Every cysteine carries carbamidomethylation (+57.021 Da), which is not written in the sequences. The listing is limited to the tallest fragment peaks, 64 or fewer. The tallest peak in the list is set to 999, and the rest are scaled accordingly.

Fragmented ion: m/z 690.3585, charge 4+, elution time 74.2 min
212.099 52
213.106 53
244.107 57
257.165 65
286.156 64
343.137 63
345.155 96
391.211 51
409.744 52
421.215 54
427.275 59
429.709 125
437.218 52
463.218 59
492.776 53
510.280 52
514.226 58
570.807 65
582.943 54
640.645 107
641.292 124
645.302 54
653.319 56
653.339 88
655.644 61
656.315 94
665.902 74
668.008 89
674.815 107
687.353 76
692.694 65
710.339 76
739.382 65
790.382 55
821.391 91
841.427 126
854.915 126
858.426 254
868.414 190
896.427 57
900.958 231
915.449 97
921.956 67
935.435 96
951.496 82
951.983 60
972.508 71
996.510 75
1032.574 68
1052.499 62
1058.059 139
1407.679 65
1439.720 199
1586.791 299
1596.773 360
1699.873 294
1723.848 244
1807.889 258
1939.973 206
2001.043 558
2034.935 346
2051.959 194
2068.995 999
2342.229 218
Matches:
1. VGQMTQITVTIFEDAKKPGYFDAAK (good, 90%)
Modifications: none | Precursor error: +0.1 ppm | Intensity explained: 25% | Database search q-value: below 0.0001 | Measured neutral mass: 2757.405 Da | Order not shown by the fragments: V1-Q6, T8-V9, E13-K16, P18-K25
Marked peaks: 868.41 y8; 996.51 y9; 1439.72 y13; 1586.79 y14; 1699.87 y15; 900.96 y16²⁺; 2001.04 y18; 645.30 b6; 841.43 b8-H2O; 257.17 a3

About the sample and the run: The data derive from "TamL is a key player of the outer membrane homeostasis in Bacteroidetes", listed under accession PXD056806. The biological material was derived from Flavobacterium johnsoniae. Sample details: medium: CYE medium. Protein digestion was performed with trypsin. Instrument = timsTOF Pro.